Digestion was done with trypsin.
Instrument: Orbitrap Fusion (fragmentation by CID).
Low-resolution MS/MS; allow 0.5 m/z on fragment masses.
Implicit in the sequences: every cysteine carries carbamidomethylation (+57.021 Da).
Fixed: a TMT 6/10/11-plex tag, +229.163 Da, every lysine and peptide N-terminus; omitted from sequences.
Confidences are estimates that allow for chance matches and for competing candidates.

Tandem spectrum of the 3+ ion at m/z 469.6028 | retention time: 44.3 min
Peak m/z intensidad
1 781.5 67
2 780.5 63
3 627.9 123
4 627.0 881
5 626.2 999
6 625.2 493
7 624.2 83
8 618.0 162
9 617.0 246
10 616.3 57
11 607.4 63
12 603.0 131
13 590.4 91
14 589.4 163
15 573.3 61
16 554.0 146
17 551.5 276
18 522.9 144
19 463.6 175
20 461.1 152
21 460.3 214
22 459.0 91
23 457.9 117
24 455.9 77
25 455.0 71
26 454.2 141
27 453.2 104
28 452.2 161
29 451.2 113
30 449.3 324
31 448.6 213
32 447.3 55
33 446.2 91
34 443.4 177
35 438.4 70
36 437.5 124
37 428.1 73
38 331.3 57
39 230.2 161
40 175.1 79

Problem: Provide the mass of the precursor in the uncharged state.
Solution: (m/z − 1.00728) × 3 = 1405.787 Da.

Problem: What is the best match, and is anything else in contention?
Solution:
1) ASAGGGGKGMR [99%]

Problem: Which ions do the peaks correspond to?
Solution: y1 175.1 | y7^2 446.2 | b8^2 522.9 | b9^2 551.5 | y10^2 554.0 | b5 573.3 | b10^2 617.0

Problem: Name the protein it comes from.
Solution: Propionyl-CoA carboxylase alpha chain, mitochondrial (PCCA, P05165), residues 220 to 230.

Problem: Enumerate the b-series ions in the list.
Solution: b5, b8, b9 and b10.

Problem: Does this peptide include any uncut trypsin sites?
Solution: 1 found, after K8.

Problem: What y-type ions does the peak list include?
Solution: y1, y7 and y10.